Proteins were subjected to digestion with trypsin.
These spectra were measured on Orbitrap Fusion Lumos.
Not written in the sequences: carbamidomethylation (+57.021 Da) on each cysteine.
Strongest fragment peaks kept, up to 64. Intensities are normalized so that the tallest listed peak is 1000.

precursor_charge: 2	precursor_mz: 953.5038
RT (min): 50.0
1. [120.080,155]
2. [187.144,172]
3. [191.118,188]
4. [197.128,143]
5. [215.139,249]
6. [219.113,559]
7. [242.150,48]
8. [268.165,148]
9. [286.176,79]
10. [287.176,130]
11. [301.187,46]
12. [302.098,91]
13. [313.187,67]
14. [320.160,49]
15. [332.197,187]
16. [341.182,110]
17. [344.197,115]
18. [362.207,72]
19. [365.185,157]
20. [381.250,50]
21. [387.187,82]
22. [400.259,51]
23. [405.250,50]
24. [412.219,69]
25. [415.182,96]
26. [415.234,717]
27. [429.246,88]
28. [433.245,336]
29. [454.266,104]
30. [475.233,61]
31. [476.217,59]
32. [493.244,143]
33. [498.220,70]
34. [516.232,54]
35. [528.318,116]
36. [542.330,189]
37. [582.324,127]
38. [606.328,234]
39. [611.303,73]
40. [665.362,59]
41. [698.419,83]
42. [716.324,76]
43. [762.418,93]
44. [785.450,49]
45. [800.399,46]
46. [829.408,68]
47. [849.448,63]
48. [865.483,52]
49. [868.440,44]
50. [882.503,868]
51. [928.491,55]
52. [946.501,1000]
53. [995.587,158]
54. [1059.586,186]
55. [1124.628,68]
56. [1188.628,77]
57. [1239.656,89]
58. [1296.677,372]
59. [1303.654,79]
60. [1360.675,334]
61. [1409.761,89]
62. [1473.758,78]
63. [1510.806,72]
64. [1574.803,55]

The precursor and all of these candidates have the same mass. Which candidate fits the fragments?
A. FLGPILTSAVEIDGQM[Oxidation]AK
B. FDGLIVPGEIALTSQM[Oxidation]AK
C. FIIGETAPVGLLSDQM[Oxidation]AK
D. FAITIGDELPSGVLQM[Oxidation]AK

The peptide is FAITIGDELPSGVLQM[Oxidation]AK (D). The number of matched b and y ions is 4 for A, 3 for B, 2 for C and 15 for D.

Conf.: 0.99
Peak labels: 120.080 Imm-F, 187.144 int IT-CO, 191.118 a2, 197.128 int IT-H2O, 215.139 int IT, 219.113 b2, 242.150 int LQ, 268.165 int AIT-H2O, 286.176 int AIT, 301.187 y3-CH4SO, 302.098 int GDE, 332.197 b3, 341.182 int PSGV, 365.185 y3, 387.187 int TIGD, 405.250 a4, 415.182 int IGDE, 415.234 b4-H2O, 429.246 y4-CH4SO, 433.245 b4, 454.266 int PSGVL, 475.233 y4-H2O, 476.217 y4-NH3, 493.244 y4, 528.318 b5-H2O, 542.330 y5-CH4SO, 582.324 int PSGVLQ, 606.328 y5, 698.419 y7-CH4SO, 762.418 y7, 785.450 y8-CH4SO, 829.408 b8-H2O, 849.448 y8, 882.503 y9-CH4SO, 928.491 y9-H2O, 946.501 y9, 995.587 y10-CH4SO, 1059.586 y10, 1124.628 y11-CH4SO, 1188.628 y11, 1239.656 y12-CH4SO, 1296.677 y13-CH4SO, 1303.654 y12, 1360.675 y13, 1409.761 y14-CH4SO, 1473.758 y14, 1510.806 y15-CH4SO, 1574.803 y15